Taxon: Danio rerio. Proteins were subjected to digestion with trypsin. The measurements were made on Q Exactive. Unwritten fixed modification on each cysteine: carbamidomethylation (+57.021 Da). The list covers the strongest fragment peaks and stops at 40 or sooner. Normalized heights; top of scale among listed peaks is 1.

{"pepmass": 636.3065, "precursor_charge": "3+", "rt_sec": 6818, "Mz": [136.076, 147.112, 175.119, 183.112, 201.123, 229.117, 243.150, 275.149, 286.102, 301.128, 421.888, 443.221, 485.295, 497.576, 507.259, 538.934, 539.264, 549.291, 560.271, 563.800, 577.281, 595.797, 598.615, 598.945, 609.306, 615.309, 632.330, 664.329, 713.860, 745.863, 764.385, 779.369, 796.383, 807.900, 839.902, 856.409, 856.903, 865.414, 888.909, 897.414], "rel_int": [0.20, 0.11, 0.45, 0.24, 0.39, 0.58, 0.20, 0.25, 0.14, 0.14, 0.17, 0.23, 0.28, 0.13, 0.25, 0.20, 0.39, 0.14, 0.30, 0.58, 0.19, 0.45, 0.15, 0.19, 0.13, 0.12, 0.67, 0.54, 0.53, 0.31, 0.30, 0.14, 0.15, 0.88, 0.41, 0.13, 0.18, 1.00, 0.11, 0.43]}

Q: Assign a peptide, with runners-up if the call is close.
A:
1) IDSTYHLEQVGDAM(ox)RR (firm)

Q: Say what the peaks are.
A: y1+ 175.119; y4+ 549.291; y4++ 275.149; y9++ 539.264; y10++ 595.797; y12++ 745.863; y13++ 796.383; y14++ 839.902; y14+++ 560.271; y15++ 897.414; y15+++ 598.615; b2+ 229.117; y4-CH4SO+ 485.295; y4-CH4SO++ 243.150; y9-CH4SO++ 507.259; y10-CH4SO++ 563.800; y12-CH4SO++ 713.860; y13-CH4SO++ 764.385; y14-CH4SO++ 807.900; y15-CH4SO++ 865.414; y15-NH3++ 888.909; a2+ 201.123; imm(Y) 136.076; y15+++ M+1 598.945